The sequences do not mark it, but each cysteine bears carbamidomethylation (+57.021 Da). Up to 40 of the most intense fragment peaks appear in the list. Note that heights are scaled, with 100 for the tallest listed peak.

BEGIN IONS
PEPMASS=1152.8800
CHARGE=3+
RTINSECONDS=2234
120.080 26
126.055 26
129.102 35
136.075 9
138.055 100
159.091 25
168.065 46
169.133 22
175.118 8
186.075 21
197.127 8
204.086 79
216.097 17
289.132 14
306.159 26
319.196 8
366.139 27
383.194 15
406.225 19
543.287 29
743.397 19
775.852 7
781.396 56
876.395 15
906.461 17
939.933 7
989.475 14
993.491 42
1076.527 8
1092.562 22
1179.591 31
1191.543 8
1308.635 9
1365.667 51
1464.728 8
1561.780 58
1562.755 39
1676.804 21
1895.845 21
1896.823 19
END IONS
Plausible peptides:
1. WFKNGNELSDFQTNVDPVGESVSYSIHSTAK | 99%
Chemical formula: C153H226N40O52
Calculated mass: 3455.6270 Da
Error: -2.5 ppm
Bonds covered: 17 of 30
From protein: Tyrosine-protein phosphatase non-receptor type substrate 1 (SIRPA, P78324)
Position in protein: 184-214
Neutral mass: 3455.618 Da
Ion assignments:
m/z 1561.780: y15
m/z 781.396: y15 2+
m/z 1365.667: y13
m/z 993.491: y9
m/z 129.102: y1-H2O
m/z 1179.591: y11
m/z 543.287: y5
m/z 306.159: a2
m/z 120.080: immonium F
m/z 159.091: immonium W
m/z 169.133: internal-PV-CO
m/z 1092.562: y10
m/z 1895.845: b16
m/z 1676.804: y16
m/z 743.397: y7
m/z 406.225: y4
m/z 906.461: y8
m/z 216.097: internal-TN
m/z 383.194: internal-PVGE
m/z 876.395: b7
m/z 989.475: b8
m/z 1308.635: y12
m/z 136.075: immonium Y
m/z 1464.728: y14
m/z 197.127: internal-PV
m/z 1191.543: b10
m/z 1076.527: b9
m/z 319.196: y3
m/z 775.852: b13-NH3 2+

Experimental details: The analysed material came from Homo sapiens. The sample: material: urine; clinical group: healthy; extract: protein fraction (ultrafiltration retentate, digested); fraction: fraction 7-9; method: LC-MS/MS, Q Exactive. The technique used to fragment the peptides was HCD.